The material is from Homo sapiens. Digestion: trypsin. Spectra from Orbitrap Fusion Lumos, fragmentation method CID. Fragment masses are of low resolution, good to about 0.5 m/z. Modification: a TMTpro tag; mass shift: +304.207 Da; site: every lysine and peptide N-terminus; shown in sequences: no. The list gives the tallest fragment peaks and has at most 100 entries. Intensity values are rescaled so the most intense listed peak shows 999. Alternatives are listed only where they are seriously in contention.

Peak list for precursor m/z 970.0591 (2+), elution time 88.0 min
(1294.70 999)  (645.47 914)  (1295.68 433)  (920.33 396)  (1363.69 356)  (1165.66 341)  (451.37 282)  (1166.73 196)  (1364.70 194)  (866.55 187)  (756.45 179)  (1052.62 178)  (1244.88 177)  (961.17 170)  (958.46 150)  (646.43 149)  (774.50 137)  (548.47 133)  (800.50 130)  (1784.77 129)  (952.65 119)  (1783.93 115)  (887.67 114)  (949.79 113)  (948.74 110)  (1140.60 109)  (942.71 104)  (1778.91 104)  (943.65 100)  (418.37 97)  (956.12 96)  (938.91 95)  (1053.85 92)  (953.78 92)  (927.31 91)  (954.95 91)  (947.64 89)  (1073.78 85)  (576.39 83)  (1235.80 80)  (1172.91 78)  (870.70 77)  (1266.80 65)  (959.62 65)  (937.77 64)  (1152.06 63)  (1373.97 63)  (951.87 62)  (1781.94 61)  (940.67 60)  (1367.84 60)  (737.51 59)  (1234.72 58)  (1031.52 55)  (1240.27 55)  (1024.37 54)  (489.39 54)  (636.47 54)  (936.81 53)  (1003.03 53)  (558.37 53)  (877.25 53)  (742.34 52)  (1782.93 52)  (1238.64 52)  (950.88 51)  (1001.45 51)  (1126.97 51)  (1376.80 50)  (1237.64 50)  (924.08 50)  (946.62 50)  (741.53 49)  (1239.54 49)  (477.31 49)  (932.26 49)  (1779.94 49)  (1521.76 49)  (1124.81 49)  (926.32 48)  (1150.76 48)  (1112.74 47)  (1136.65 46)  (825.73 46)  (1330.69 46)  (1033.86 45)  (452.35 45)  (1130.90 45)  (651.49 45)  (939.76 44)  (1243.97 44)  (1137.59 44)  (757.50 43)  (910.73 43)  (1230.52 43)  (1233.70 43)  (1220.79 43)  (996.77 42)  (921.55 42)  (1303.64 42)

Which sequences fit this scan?
IAFTEWIEPPK
Confidence: high, 99%

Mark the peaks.
1294.70 -> b8 | 645.47 -> y3 | 1295.68 -> b8 M+1 | 1165.66 -> b7 | 451.37 -> y1 | 1166.73 -> b7 M+1 | 866.55 -> b5 | 756.45 -> y4-H2O | 1052.62 -> b6 | 961.17 -> parent-H2O++ | 646.43 -> y3 M+1 | 774.50 -> y4 | 548.47 -> y2 | 887.67 -> y5 | 418.37 -> b1 | 1073.78 -> y6 | 737.51 -> b4 | 489.39 -> b2 | 636.47 -> b3 | 452.35 -> y1 M+1